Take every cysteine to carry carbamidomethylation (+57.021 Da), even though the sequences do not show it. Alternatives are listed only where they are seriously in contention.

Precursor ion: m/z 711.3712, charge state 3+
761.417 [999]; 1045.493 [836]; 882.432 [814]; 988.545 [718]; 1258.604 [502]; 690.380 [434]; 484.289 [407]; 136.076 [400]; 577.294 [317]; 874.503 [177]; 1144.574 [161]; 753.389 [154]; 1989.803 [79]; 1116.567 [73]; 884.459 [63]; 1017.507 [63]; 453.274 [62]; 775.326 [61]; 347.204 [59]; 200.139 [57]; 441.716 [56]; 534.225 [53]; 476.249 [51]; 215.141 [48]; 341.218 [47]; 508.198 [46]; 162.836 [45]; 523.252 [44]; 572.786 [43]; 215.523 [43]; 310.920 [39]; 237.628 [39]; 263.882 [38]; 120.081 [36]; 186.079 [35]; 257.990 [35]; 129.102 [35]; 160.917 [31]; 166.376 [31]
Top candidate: DRVIPGDEYVNIALTEATR (prob. 99%)
Modifications: none | Chemical formula: C92H150N26O32 | Calculated monoisotopic mass: 2131.0909 Da | Bonds covered: 11 of 18 | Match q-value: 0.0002 | Neutral mass: 2131.092 Da | Order not fixed by the main ion series: D1-I4, P5-D7, A17-R19
Ion assignments: 136.076 imm. Y, 215.141 int. LT, 347.204 y3, 441.716 b8^2, 476.249 y4, 484.289 b4, 523.252 b9^2, 572.786 b10^2, 577.294 y5, 690.380 y6, 753.389 b7, 761.417 y7, 874.503 y8, 882.432 b8, 884.459 b16-H2O^2, 988.545 y9, 1017.507 a9, 1045.493 b9, 1116.567 a10, 1144.574 b10, 1258.604 b11

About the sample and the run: Organisms in this study: Spodoptera frugiperda and Trichoplusia ni. Proteogenomic resource study building genome assemblies and gene predictions for the insect cell lines Sf21 (Spodoptera frugiperda) and High Five (Trichoplusia ni). Deep proteomes of each cell line were acquired to validate predicted genes; there is no experimental treatment. Recorded for this sample: strain: High Five; material: cells; extract: tryptic peptides, high pH reversed-phase prefractionated; method: MaxQuant Andromeda peak list, HCD FTMS. The peptides come from proteins digested with trypsin. Multiply charged fragments may be listed at their singly charged m/z, since the data were charge-deconvoluted.